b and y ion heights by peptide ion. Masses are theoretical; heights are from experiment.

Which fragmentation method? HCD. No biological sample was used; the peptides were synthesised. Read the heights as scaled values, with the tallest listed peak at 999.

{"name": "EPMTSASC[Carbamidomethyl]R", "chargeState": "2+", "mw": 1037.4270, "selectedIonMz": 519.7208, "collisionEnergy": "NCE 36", "mz": [175.119, 227.103, 335.150, 422.182, 455.199, 493.219, 580.251, 681.298, 812.339], "i": [150, 20, 60, 280, 30, 500, 999, 809, 470], "assignment": ["y1", "b2", "y2", "y3", "y8^2", "y4", "y5", "y6", "y7"]}

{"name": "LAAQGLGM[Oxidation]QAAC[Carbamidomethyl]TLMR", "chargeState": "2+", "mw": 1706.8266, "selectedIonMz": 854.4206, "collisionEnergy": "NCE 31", "mz": [175.119, 185.128, 256.166, 306.159, 384.224, 419.243, 441.246, 520.291, 549.249, 554.330, 577.759, 634.301, 662.812, 680.322, 726.841, 751.359, 758.387, 762.360, 797.879, 822.396, 886.445, 950.455, 957.482, 1097.490, 1154.511, 1267.596, 1324.617, 1452.676, 1523.713], "i": [227, 515, 185, 216, 93, 144, 206, 175, 41, 51, 21, 41, 72, 381, 134, 628, 41, 124, 21, 618, 21, 546, 31, 206, 999, 206, 639, 72, 41], "assignment": ["y1", "b2", "b3", "y2", "b4", "y3", "b5", "y4", "y9^2", "b6", "y10^2", "y11^2", "y12^2", "y5", "y13^2", "y6", "b8", "y14^2", "y15^2", "y7", "b9", "y8", "b10", "y9", "y10", "y11", "y12", "y13", "y14"]}

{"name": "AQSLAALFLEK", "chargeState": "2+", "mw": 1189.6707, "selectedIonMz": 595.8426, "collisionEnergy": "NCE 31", "mz": [147.113, 200.103, 276.155, 287.135, 389.239, 396.237, 400.219, 471.256, 536.308, 560.324, 649.392, 720.429, 791.466, 904.550, 991.582], "i": [70, 599, 60, 180, 130, 10, 20, 20, 200, 10, 160, 320, 519, 260, 999], "assignment": ["y1", "b2", "y2", "b3", "y3", "y7^2", "b4", "b5", "y4", "y10^2", "y5", "y6", "y7", "y8", "y9"]}

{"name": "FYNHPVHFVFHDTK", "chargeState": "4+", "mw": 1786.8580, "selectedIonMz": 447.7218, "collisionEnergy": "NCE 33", "mz": [147.113, 248.160, 281.624, 311.139, 324.161, 344.175, 363.187, 373.695, 447.229, 448.214, 455.235, 493.249, 500.246, 515.759, 521.748, 547.604, 562.241, 565.293, 571.283, 613.819, 647.315, 682.349, 746.383, 758.362, 893.452, 895.421, 1030.510, 1141.558], "i": [450, 999, 20, 80, 50, 50, 260, 20, 190, 519, 50, 70, 320, 280, 70, 80, 60, 90, 50, 310, 559, 70, 340, 80, 320, 140, 110, 30], "assignment": ["y1", "y2", "b4^2", "b2", "y5^2", "y8^3", "y3", "y6^2", "y7^2", "b7^2", "y11^3", "y12^3", "y4", "y8^2", "b8^2", "y13^3", "b4", "y9^2", "b9^2", "y10^2", "y5", "y11^2", "y6", "b6", "y7", "b7", "y8", "b9"]}

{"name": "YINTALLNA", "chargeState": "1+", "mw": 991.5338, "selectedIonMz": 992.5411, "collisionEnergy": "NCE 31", "mz": [204.098, 277.155, 317.182, 391.198, 492.245, 563.282, 676.366], "i": [318, 500, 193, 613, 340, 999, 818], "assignment": ["y2", "b2", "y3", "b3", "b4", "b5", "b6"]}

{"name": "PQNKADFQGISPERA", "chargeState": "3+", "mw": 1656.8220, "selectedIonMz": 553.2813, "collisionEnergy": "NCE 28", "mz": [226.119, 236.629, 246.156, 280.145, 336.687, 340.162, 375.199, 401.198, 429.227, 465.227, 472.251, 493.738, 539.294, 550.280, 559.283, 560.275, 654.321, 659.841, 672.367, 729.389, 784.894, 801.389, 857.448, 929.448, 986.469], "i": [60, 120, 30, 180, 20, 40, 30, 50, 20, 50, 549, 80, 30, 30, 999, 260, 40, 50, 150, 579, 210, 20, 40, 40, 110], "assignment": ["b2", "y4^2", "y2", "y5^2", "y6^2", "b3", "y3", "b7^2", "y8^2", "b8^2", "y4", "b9^2", "b5", "b10^2", "y5", "y10^2", "b6", "y12^2", "y6", "y7", "b14^2", "b7", "y8", "b8", "b9"]}

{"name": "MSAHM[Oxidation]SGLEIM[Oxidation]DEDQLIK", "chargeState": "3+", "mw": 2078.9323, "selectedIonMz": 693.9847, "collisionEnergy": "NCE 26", "mz": [147.113, 260.197, 373.281, 416.178, 480.699, 501.340, 504.239, 537.241, 560.781, 574.211, 610.759, 616.366, 661.243, 718.265, 732.794, 745.409, 854.337, 860.436, 910.879, 931.437, 960.391, 1007.471, 1073.475, 1120.555, 1220.511, 1249.598], "i": [350, 160, 60, 60, 330, 70, 280, 100, 290, 40, 70, 110, 30, 150, 30, 160, 50, 849, 90, 20, 999, 609, 200, 140, 40, 40], "assignment": ["y1", "y2", "y3", "b8^2", "b9^2", "y4", "y8^2", "b10^2", "y9^2", "b5", "b11^2", "y5", "b6", "b7", "b13^2", "y6", "b15^2", "y7", "b16^2", "y16^2", "b9", "y8", "b10", "y9", "b11", "y10"]}

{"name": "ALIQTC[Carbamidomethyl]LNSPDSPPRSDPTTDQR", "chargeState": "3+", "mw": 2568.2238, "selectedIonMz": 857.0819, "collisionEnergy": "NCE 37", "mz": [175.119, 185.128, 298.213, 303.178, 426.271, 527.319, 586.786, 635.313, 678.829, 717.353, 784.869, 828.385, 885.406, 919.412, 941.948, 1021.963, 1072.487, 1136.517, 1356.650], "i": [90, 250, 60, 999, 10, 10, 10, 90, 440, 639, 70, 60, 70, 20, 50, 60, 80, 30, 10], "assignment": ["y1", "b2", "b3", "y2", "b4", "b5", "y10^2", "y11^2", "y12^2", "y6", "y14^2", "y15^2", "y16^2", "y8", "y17^2", "y18^2", "y19^2", "y20^2", "y12"]}

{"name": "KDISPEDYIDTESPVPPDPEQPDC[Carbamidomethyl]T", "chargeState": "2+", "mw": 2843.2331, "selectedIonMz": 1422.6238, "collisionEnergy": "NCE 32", "mz": [244.129, 280.096, 357.213, 395.123, 444.245, 492.176, 620.234, 670.341, 785.368, 846.330, 948.431, 961.357, 1058.410, 1061.515, 1155.462, 1176.542, 1277.590, 1406.632], "i": [160, 480, 60, 110, 130, 999, 120, 90, 170, 460, 120, 20, 90, 90, 879, 50, 30, 30], "assignment": ["b2", "y2", "b3", "y3", "b4", "y4", "y5", "b6", "b7", "y7", "b8", "y8", "y9", "b9", "y10", "b10", "b11", "b12"]}

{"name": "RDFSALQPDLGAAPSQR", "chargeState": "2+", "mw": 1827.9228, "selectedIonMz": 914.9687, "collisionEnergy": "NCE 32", "mz": [175.119, 272.135, 487.262, 690.357, 799.442, 818.416, 915.468, 1011.522, 1030.495, 1139.580, 1342.675, 1557.802, 1672.829], "i": [60, 30, 20, 20, 160, 50, 999, 60, 120, 10, 30, 20, 20], "assignment": ["y1", "b2", "y4", "b6", "y8", "b7", "b8", "y10", "b9", "y11", "b13", "y15", "y16"]}

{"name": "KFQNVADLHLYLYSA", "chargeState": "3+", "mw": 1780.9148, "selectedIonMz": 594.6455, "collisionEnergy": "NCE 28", "mz": [177.087, 340.150, 518.272, 527.277, 583.298, 583.819, 617.341, 665.351, 721.893, 803.425, 846.941, 916.489, 1053.548, 1166.632], "i": [589, 40, 20, 270, 30, 440, 20, 769, 999, 420, 110, 40, 20, 10], "assignment": ["y2", "y3", "b4", "b9^2", "y10^2", "b10^2", "b5", "b11^2", "b12^2", "b13^2", "b14^2", "b8", "b9", "b10"]}